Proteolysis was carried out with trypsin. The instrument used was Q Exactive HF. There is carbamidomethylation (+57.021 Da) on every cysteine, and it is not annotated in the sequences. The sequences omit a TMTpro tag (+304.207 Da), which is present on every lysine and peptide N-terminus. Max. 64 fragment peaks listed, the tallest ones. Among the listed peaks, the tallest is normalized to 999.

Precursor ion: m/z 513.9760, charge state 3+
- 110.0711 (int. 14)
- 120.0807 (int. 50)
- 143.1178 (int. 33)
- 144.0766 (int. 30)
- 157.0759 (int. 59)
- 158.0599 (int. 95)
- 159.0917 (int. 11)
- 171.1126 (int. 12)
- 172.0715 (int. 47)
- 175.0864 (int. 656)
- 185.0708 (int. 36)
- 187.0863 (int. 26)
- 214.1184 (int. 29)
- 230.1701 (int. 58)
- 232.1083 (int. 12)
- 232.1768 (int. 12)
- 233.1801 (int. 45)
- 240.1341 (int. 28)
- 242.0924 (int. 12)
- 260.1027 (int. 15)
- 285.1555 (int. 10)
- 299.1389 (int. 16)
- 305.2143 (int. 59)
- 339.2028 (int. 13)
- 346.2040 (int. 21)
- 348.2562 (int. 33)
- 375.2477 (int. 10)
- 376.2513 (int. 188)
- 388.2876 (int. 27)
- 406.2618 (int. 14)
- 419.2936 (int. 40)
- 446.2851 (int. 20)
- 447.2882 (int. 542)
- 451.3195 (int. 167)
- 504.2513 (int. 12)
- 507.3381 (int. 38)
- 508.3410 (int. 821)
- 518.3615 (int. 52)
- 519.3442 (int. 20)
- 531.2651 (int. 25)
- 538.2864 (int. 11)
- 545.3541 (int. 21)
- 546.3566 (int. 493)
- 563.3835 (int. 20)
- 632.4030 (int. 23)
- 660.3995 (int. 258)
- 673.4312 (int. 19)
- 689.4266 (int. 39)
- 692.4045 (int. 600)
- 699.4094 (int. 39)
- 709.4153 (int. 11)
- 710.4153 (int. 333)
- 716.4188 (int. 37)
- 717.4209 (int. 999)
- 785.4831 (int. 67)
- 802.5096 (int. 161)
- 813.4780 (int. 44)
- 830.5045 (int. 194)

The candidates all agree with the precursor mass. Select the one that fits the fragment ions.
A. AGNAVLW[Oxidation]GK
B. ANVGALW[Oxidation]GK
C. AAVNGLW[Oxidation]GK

C, sequence AAVNGLW[Oxidation]GK. Looking at matched b and y ions, we get 6 for A, 6 for B and 9 for C.

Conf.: high, 90%
Peaks accounted for: 451.32: y1 | 508.34: y2 | 710.42: y3 | 376.25: b1 | 447.29: b2 | 546.36: b3 | 660.40: b4 | 717.42: b5 | 830.50: b6 | 692.40: y3-H2O | 699.41: b5-H2O | 813.48: b6-NH3 | 348.26: a1 | 419.29: a2 | 518.36: a3 | 632.40: a4 | 689.43: a5 | 802.51: a6 | 143.12: int. AV-CO | 144.08: int. NG-CO | 171.11: int. AV | 172.07: int. NG | 214.12: int. VN | 232.11: int. W[Oxidation]G-CO | 260.10: int. W[Oxidation]G | 285.16: int. AVN | 159.09: W immonium | 305.21: tag ion